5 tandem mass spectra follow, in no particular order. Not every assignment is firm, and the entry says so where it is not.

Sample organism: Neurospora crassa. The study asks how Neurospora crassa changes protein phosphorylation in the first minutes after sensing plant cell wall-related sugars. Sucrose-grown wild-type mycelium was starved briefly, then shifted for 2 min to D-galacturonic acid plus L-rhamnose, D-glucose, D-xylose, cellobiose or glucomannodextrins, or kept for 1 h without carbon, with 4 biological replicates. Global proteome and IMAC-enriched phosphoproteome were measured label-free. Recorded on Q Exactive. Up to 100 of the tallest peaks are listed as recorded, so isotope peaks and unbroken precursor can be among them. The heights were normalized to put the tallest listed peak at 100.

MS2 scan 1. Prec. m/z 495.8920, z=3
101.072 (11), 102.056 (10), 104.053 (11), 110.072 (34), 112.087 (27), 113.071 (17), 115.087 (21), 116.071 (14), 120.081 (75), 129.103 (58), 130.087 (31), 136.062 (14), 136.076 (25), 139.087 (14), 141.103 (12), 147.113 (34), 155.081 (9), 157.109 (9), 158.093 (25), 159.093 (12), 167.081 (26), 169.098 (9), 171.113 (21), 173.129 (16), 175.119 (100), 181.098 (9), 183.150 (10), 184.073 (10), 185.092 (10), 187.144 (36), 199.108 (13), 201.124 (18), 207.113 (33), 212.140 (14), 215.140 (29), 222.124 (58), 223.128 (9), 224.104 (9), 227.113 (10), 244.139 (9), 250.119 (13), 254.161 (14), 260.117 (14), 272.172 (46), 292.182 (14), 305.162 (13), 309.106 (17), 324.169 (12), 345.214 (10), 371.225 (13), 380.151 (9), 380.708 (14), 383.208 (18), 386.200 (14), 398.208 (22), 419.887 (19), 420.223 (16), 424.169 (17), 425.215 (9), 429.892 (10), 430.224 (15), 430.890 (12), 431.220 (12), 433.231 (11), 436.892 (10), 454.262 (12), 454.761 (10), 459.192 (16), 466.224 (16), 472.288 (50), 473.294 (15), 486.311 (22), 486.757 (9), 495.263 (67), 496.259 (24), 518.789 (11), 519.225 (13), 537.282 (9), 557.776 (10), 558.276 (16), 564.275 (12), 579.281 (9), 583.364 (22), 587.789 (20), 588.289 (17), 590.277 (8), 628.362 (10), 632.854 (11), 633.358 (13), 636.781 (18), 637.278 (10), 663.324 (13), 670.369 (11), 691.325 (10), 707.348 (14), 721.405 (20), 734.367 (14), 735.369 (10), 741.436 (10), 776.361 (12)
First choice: unidentified
Measured neutral mass: 1484.654 Da

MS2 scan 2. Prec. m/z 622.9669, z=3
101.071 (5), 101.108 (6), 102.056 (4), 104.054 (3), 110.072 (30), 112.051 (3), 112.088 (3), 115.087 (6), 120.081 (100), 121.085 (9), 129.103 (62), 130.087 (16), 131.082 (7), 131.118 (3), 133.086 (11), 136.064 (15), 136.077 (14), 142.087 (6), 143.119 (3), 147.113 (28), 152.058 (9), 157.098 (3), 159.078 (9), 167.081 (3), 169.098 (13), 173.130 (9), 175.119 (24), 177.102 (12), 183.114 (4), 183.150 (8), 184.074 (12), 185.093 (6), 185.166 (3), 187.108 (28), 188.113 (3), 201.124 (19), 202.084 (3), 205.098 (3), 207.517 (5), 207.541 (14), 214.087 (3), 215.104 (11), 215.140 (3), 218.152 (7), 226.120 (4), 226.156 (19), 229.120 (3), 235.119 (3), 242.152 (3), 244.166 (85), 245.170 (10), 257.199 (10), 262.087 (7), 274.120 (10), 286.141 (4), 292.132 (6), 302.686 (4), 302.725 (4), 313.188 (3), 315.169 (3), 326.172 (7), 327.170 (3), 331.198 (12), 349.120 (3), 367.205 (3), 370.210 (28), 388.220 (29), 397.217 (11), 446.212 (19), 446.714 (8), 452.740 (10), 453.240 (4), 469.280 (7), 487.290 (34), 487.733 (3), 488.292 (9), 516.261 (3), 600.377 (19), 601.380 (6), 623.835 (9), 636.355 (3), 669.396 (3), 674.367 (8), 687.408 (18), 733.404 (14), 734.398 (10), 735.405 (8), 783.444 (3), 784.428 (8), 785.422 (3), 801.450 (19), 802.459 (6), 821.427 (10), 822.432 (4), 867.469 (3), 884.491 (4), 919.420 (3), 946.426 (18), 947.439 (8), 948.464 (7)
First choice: KKS[+79.9663]GFSGFM[+15.9949]NSLVGSPK - 50%; or KKSGFS[+79.9663]GFM[+15.9949]NSLVGSPK - 45%
Measured neutral mass: 1865.879 Da
Marked peaks for the leading candidate: 101.108 a1, 104.054 imm(M), 120.081 imm(F), 121.085 imm(F) M+1, 129.103 b2^2, 130.087 y1-NH3, 147.113 y1, 157.098 y3-H2O^2, 167.081 internal SP-H2O, 173.130 internal SL-CO, 177.102 internal GF-CO, 183.114 internal SL-H2O, 184.074 internal NS-H2O, 185.093 internal SP, 201.124 internal SL, 202.084 internal NS, 205.098 internal GF, 226.156 y2-H2O, 244.166 y2, 245.170 y2 M+1, 257.199 b2, 262.087 internal M[+15.9949]N, 274.120 internal GFS-H2O, 292.132 internal GFS, 313.188 y3-H2O, 315.169 internal NSL, 331.198 y3, 349.120 internal M[+15.9949]NS, 370.210 y4-H2O, 388.220 y4, 469.280 y5-H2O, 487.290 y5, 488.292 y5 M+1, 600.377 y6, 601.380 y6 M+1, 669.396 y7-H2O, 674.367 b7-H3PO4, 687.408 y7, 783.444 y8-H2O, 784.428 y8-NH3, 785.422 y8-NH3 M+1, 801.450 y8, 802.459 y8 M+1, 821.427 b8-H3PO4, 822.432 b8-H3PO4 M+1, 884.491 y9-CH4SO, 919.420 b8

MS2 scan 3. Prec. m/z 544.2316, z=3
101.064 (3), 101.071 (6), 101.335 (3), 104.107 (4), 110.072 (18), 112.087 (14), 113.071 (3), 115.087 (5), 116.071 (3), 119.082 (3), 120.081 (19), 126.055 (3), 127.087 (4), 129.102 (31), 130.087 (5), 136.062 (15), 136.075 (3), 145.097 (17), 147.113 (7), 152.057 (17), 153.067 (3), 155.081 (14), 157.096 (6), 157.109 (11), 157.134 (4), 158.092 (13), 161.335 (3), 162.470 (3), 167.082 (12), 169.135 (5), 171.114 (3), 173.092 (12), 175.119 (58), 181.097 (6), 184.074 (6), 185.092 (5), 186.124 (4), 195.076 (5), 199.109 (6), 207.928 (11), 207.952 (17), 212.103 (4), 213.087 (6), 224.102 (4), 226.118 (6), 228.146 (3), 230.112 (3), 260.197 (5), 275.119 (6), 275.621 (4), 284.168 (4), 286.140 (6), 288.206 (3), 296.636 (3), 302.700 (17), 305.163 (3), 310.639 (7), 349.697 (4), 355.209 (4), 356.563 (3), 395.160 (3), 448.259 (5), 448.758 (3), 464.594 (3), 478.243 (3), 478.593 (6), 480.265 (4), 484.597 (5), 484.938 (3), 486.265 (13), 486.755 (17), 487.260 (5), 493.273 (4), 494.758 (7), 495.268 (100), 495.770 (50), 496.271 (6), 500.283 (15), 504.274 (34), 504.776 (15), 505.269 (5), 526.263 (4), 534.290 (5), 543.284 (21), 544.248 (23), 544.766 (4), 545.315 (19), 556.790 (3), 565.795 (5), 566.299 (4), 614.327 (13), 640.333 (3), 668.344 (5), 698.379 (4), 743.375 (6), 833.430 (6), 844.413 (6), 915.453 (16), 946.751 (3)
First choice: RC[+57.0215]M[+15.9949]AT[+79.9663]ATENPLDR - 85%; or none of these - 15%
Bond coverage: 6 of 12
Measured neutral mass: 1629.673 Da
Marked peaks: 112.087 imm(R-NH3), 157.109 y1-H2O, 158.092 y1-NH3, 175.119 y1, 500.283 y4, 614.327 y5, 743.375 y6, 844.413 y7, 915.453 y8

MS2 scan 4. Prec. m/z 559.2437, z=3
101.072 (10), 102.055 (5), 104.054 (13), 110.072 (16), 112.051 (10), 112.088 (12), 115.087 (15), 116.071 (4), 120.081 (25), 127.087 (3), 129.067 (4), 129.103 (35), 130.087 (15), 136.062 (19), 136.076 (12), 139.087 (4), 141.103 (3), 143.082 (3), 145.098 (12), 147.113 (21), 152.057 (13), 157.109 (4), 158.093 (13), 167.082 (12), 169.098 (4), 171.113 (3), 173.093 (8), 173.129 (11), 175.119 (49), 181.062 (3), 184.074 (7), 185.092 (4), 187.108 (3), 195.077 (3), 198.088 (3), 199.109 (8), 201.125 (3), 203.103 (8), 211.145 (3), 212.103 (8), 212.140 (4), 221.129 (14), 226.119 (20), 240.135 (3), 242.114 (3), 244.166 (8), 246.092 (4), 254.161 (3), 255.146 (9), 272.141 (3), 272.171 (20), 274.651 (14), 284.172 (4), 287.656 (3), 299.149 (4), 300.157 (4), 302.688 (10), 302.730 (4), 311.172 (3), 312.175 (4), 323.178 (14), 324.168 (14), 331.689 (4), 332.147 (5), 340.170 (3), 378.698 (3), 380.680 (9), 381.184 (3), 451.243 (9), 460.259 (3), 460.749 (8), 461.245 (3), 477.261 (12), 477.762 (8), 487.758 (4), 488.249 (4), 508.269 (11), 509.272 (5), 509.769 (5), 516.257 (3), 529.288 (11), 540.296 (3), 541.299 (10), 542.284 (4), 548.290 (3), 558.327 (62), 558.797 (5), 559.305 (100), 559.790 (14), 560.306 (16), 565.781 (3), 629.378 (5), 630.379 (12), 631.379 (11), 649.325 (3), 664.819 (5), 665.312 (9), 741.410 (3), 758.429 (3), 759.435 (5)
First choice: no reliable match
Measured neutral mass: 1674.709 Da

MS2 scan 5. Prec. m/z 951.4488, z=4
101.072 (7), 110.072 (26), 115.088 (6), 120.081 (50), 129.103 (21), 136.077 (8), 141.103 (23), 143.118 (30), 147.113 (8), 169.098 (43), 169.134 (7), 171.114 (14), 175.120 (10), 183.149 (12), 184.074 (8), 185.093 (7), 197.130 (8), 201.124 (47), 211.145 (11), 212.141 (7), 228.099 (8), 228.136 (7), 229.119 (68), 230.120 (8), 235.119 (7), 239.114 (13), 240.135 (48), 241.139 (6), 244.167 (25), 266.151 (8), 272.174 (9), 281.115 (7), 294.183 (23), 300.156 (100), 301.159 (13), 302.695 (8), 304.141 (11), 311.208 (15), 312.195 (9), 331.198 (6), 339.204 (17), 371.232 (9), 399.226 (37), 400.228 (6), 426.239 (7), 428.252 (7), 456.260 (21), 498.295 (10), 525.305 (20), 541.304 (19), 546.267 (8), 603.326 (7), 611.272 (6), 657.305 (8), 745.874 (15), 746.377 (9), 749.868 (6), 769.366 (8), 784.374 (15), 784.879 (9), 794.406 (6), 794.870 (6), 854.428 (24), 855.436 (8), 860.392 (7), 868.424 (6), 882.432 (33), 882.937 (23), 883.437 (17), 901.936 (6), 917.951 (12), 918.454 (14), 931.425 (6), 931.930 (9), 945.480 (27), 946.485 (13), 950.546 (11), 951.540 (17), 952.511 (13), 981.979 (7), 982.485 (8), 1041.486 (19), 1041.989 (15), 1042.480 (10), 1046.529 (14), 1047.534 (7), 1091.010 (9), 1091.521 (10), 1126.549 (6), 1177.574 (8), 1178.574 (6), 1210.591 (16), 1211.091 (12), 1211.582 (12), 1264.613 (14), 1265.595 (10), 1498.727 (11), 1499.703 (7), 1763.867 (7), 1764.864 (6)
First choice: DLAVVDC[+57.0215]SPLTLPAAVSC[+57.0215]APVS[+79.9663]PHSMTPSSAFPSPR with an M+1 precursor - 99%
Bond coverage: 15 of 35
Measured neutral mass: 3801.766 Da (M+1 peak)
Marked peaks: 110.072 imm(H), 120.081 imm(F), 141.103 internal PA-CO, 143.118 internal AV-CO, 169.098 internal PA, 169.134 internal PV-CO, 171.114 internal AV, 175.120 y1, 183.149 internal PL-CO, 185.093 internal SP, 197.130 internal PV, 201.124 a2, 211.145 internal PL, 229.119 b2, 230.120 b2 M+1, 235.119 internal PH, 240.135 internal PAA, 241.139 internal PAA M+1, 272.174 y2, 294.183 internal PLT-H2O, 300.156 b3, 301.159 b3 M+1, 312.195 internal PLT, 339.204 internal PAAV, 371.232 a4, 399.226 b4, 400.228 b4 M+1, 426.239 internal PAAVS, 456.260 y4, 498.295 b5, 603.326 y5, 749.868 y14^2, 784.374 y15-H3PO4^2, 784.879 y15-H3PO4^2 M+1, 860.392 b8, 882.432 y17-H3PO4^2, 882.937 y17-H3PO4^2 M+1, 883.437 y17-H3PO4^2 M+2, 917.951 y18-H3PO4^2, 918.454 y18-H3PO4^2 M+1, 931.425 y17^2, 931.930 y17^2 M+1, 945.480 y9, 946.485 y9 M+1, 1041.486 y20-H3PO4^2, 1041.989 y20-H3PO4^2 M+1, 1042.480 y20-H3PO4^2 M+2, 1046.529 y10, 1047.534 y10 M+1, 1091.010 y21-H3PO4^2, 1091.521 y21-H3PO4^2 M+1, 1126.549 y22-H3PO4^2, 1177.574 y11, 1178.574 y11 M+1, 1210.591 y24-H3PO4^2, 1211.091 y24-H3PO4^2 M+1, 1211.582 y24-H3PO4^2 M+2, 1264.613 y12, 1265.595 y12 M+1, 1498.727 y14, 1763.867 y17-H3PO4, 1764.864 y17-H3PO4 M+1